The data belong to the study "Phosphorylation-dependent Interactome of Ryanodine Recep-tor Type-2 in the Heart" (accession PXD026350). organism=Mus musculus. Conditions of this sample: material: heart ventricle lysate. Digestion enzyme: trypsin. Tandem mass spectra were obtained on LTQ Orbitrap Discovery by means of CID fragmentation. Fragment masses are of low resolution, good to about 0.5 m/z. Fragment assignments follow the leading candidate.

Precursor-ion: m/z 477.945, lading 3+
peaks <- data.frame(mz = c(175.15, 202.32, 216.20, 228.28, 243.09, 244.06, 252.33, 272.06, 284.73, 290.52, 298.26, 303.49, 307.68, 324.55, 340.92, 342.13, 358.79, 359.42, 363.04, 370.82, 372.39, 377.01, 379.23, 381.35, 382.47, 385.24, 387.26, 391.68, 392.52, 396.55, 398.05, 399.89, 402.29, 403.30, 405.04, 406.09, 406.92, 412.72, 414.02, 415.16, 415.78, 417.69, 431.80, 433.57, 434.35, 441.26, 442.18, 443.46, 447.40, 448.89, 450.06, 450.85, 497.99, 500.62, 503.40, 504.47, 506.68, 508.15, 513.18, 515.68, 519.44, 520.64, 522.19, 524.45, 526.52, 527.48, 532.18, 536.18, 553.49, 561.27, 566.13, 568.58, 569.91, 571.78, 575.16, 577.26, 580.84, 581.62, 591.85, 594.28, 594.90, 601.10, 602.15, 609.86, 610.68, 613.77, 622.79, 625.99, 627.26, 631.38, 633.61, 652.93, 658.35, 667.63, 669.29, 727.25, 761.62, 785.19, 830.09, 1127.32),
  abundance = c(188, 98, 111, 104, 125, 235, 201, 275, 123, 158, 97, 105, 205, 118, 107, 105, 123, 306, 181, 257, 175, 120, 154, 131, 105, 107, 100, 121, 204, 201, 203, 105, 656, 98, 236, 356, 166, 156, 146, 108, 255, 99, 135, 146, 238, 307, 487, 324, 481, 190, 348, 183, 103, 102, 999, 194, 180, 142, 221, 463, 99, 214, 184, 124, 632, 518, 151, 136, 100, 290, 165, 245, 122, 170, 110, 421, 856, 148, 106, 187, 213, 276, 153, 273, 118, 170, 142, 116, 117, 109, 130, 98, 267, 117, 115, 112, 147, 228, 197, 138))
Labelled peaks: y1 (175.15), y4 (402.29), y5 (503.40), y10^2+ (524.45), y11^2+ (580.84), b2 (272.06), b3 (385.24), b7^2+ (415.78), b9^2+ (515.68), b11^2+ (601.10), y4 isotope (403.30), y5 isotope (504.47)
Best match: [Carbamidomethyl]-TLLKDTTVTGLGR - leaning
Neutral mass: 1430.813 Da